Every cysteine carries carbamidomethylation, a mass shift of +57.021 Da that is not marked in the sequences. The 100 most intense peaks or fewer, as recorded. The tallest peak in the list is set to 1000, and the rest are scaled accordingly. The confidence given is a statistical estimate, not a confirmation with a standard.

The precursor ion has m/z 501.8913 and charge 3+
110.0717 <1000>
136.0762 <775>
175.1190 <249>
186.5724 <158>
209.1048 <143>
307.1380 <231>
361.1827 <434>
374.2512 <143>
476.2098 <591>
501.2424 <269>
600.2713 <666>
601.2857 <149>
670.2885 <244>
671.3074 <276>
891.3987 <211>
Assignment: REQADAYGHDGER
Confidence: almost certain
Could also be: none close
Chemical formula: C60H90N22O24; Calculated mass: 1502.6498 Da; Mass error: +1.5 ppm; Share of listed intensity explained: 84%; Backbone bonds with an ion: 7 of 12; Measured neutral mass: 1502.652 Da; Order taken from the database: R1-D5, G11-E12
Peak identities: immonium H = 110.0717; immonium Y = 136.0762; b5 = 600.2713; y4 = 476.2098; y3 = 361.1827; b6 = 671.3074; y1 = 175.1190; y6 = 670.2885; y5²⁺ = 307.1380; b8 = 891.3987

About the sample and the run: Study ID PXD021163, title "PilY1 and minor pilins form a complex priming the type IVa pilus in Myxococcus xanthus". In terms of species, the sample is from Myxococcus xanthus DK 1622. Conditions of this sample: strain: DK1622 derivative. Protease for the digest: trypsin. Tandem mass spectra were obtained on Q Exactive.